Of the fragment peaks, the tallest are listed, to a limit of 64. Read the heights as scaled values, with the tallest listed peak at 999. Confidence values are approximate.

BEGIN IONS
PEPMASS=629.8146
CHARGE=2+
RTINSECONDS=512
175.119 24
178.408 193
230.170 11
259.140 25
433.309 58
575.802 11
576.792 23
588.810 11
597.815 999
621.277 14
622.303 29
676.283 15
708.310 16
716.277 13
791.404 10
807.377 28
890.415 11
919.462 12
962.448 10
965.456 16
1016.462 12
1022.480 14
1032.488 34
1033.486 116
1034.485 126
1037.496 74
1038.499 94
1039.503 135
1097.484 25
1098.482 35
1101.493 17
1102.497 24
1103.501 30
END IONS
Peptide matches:
1) (tmtpro)-M(ox)VSGC(cam)QTR [0.90]
Error: +1.3 ppm
Explained intensity: 50%
Source protein: Leucine-rich repeat-containing protein 47 (LRRC47, Q8N1G4)
Residues: 245-252
Neutral mass: 1257.615 Da
Residues the ladder does not order: G4-T7
Labelled peaks: 175.119 y1; 259.140 y2-NH3; 597.815 precursor-CH4SO^2+; 621.277 y5; 708.310 y6; 791.404 b5-CH4SO; 807.377 y7; 919.462 b6-CH4SO; 965.456 b6-H2O

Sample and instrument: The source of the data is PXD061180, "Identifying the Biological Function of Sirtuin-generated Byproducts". Species: Homo sapiens. The sample: strain: HCT116; material: cell lysate; extract: soluble fraction after 48-58 °C heat gradient; multiplexed treatments: water control, O-acetyl-ADP-ribose, ADP-ribose, nicotinamide, NAD, AMP (1 mM each). Digestion: trypsin. Acquired on Orbitrap Fusion Lumos with HCD.